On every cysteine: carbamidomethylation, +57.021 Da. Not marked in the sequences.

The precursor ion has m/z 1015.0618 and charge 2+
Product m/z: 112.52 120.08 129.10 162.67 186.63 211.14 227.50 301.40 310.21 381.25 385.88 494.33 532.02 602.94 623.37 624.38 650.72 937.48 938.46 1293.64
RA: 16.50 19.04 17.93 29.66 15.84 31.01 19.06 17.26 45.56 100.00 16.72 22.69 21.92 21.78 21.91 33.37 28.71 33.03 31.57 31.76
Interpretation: [Delta:H(2)C(2)]-IAVALEIGADLPSNHVIDR (toss-up)
Peak labels:
b2	211.14
b3	310.21
b4	381.25
b5	494.33
b6	623.37
y8	937.48
y12	1293.64

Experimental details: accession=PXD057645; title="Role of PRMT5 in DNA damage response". Material from Homo sapiens was analysed. The proteins underwent trypsin digestion. Spectra from Orbitrap Exploris 240, fragmentation method HCD.